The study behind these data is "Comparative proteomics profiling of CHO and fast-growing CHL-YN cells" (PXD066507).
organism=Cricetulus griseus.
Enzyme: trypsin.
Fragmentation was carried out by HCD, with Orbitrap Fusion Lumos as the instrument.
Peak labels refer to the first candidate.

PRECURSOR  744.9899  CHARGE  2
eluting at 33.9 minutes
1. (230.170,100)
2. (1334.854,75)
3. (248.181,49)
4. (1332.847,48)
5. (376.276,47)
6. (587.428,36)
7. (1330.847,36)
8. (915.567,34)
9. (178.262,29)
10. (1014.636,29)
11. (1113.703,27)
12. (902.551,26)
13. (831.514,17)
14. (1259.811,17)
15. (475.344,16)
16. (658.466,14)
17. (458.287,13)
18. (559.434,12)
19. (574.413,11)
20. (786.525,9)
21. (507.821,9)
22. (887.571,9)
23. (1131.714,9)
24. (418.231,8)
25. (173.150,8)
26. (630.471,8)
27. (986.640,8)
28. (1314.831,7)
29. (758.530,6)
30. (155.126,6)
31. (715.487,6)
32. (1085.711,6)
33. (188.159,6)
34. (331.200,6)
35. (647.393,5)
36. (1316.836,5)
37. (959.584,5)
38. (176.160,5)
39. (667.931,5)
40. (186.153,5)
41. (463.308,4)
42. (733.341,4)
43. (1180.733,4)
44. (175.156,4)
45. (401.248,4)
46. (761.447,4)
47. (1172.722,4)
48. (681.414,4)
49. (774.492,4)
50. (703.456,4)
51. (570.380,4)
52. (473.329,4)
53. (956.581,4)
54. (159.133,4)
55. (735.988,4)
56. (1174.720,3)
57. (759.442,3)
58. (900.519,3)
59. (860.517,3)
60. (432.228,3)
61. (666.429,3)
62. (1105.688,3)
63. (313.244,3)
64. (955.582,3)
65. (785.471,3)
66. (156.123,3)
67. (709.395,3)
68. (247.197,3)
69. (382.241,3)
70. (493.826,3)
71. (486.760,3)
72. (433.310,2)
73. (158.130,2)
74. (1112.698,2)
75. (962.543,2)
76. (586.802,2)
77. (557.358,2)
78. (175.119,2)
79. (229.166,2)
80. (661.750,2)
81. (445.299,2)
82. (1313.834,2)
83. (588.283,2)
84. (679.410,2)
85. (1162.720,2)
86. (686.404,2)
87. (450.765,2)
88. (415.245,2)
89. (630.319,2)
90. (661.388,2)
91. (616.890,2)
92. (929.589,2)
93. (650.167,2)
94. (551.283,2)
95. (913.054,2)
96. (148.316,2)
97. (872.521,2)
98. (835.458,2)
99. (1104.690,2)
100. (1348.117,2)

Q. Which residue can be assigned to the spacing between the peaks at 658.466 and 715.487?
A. The residue mass of glycine (G) is 57.021, which matches the gap of 57.021.

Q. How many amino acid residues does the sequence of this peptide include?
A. It has 8 residues.

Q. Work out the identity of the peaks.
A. 376.276 y1 +K[TMT6plex] | 475.344 y2 +V | 574.413 y3 +V | 703.456 y4 +E | 774.492 y5 +A | 831.514 y6 +G | 902.551 y7 +A | 587.428 b1 +[TMT6plex]-K[TMT6plex] | 658.466 b2 +A | 715.487 b3 +G | 786.525 b4 +A | 915.567 b5 +E | 458.287 b5 2+ | 1014.636 b6 +V | 507.821 b6 2+ | 1113.703 b7 +V | 557.358 b7 2+ | 559.434 a1 | 630.471 a2 | 758.530 a4 | 887.571 a5 | 986.640 a6 | 1085.711 a7 | 735.988 precursor-H2O 2+ | 230.170 whole tag

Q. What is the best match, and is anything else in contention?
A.
1. [TMT6plex]-K[TMT6plex]AGAEVVK[TMT6plex] | almost certain, 99%

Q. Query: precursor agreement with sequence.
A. Calculated m/z: 744.9895; error: +0.6 ppm.